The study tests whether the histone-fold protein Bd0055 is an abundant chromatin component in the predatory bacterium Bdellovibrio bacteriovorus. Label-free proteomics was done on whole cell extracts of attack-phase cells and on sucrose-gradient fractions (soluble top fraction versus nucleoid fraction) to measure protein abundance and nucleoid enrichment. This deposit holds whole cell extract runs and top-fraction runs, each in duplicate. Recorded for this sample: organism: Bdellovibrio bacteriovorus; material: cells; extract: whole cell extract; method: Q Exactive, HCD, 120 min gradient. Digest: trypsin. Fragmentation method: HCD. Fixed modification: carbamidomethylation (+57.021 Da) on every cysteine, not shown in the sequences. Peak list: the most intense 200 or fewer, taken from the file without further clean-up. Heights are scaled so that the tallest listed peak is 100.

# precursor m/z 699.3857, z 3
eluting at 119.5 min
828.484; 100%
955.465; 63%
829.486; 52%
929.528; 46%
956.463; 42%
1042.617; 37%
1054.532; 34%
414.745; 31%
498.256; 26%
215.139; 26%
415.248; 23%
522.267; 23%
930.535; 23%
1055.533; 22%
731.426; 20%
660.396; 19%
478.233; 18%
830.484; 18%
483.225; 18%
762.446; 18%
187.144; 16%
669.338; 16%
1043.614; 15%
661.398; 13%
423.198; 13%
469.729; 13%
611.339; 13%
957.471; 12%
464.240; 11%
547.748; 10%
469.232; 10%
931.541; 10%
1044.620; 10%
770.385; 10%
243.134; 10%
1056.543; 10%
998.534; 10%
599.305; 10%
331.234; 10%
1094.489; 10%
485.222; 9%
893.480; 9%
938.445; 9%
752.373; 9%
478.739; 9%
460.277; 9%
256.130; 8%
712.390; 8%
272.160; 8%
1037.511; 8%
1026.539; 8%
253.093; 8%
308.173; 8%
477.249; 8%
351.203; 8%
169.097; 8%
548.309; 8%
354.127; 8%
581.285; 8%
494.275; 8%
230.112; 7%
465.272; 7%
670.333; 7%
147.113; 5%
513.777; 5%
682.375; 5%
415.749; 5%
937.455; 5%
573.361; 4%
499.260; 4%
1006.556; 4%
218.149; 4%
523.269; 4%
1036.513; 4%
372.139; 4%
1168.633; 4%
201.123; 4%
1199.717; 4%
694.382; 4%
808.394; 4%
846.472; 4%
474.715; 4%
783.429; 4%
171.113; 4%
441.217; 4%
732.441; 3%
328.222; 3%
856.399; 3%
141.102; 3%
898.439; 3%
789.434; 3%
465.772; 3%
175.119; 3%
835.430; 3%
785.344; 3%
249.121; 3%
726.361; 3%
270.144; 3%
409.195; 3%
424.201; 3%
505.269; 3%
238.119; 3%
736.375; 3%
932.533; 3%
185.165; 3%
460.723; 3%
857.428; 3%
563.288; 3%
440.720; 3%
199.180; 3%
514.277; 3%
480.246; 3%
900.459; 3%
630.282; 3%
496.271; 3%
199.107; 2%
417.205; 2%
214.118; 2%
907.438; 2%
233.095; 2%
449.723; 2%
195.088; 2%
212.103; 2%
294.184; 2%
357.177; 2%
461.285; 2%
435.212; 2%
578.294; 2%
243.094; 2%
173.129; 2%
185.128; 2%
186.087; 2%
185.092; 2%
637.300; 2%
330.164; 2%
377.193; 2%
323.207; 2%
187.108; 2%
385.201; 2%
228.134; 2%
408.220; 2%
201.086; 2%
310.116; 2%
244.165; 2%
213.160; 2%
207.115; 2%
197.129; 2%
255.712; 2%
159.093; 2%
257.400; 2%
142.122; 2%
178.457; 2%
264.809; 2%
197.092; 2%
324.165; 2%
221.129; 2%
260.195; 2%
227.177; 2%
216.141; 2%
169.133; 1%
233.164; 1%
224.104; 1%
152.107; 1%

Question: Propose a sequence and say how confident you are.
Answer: LGHDVFTQGVITPASLEIAK
Est. probability: 99%

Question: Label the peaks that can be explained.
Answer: 141.102 is int PA-28 | 147.113 is y1 | 169.097 is int PA | 171.113 is b2 | 185.128 is int IA | 185.165 is int VI-28 | 186.087 is int QG | 187.144 is int IT-28 | 195.088 is int GH | 197.129 is int IT-18 | 199.107 is int TP | 201.123 is y2-17 | 212.103 is b4^2 | 213.160 is int VI | 215.139 is int IT | 216.141 is int IT M+1 | 218.149 is y2 | 221.129 is int FT-28 | 230.112 is int TQ | 238.119 is int PAS-18 | 243.134 is int LE | 249.121 is int FT | 253.093 is int HD | 256.130 is int PAS | 270.144 is int TPA | 272.160 is int ASL | 308.173 is b3 | 310.116 is int GHD | 330.164 is int SLE | 331.234 is y3 | 357.177 is int TPAS | 414.745 is y8^2 | 415.248 is y8^2 M+1 | 415.749 is y8^2 M+2 | 423.198 is b4 | 424.201 is b4 M+1 | 440.720 is b8-18^2 | 441.217 is b8-17^2 | 449.723 is b8^2 | 460.277 is y4 | 465.272 is y9^2 | 465.772 is y9^2 M+1 | 469.232 is b9-18^2 | 469.729 is b9-17^2 | 478.233 is b9^2 | 478.739 is b9^2 M+1 | 494.275 is a5 | 498.256 is int PASLE | 499.260 is int PASLE M+1 | 522.267 is b5 | 523.269 is b5 M+1 | 573.361 is y5 | 611.339 is int PASLEI | 660.396 is y6 | 661.398 is y6 M+1 | 669.338 is b6 | 731.426 is y7 | 752.373 is b7-18 | 770.385 is b7 | 828.484 is y8 | 829.486 is y8 M+1 | 830.484 is y8 M+2 | 898.439 is b8 | 929.528 is y9 | 930.535 is y9 M+1 | 931.541 is y9 M+2 | 937.455 is b9-18 | 938.445 is b9-17 | 955.465 is b9 | 956.463 is b9 M+1 | 957.471 is b9 M+2 | 1026.539 is a10 | 1036.513 is b10-18 | 1037.511 is b10-17 | 1042.617 is y10 | 1043.614 is y10 M+1 | 1044.620 is y10 M+2 | 1054.532 is b10 | 1055.533 is b10 M+1 | 1056.543 is b10 M+2

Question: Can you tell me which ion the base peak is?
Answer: At m/z 828.484 the ion is y8, which denotes the last 8 residues (PASLEIAK), charge 1+.

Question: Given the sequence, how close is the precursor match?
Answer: From the calculated m/z, 699.3844, an error of +1.9 ppm follows.

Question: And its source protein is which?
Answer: Ppx protein (ppx, Q6MP50, Bdellovibrio bacteriovorus), residues 56 to 75.

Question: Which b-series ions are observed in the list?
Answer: b2, b3, b4, b5, b6, b7, b8, b9 and b10.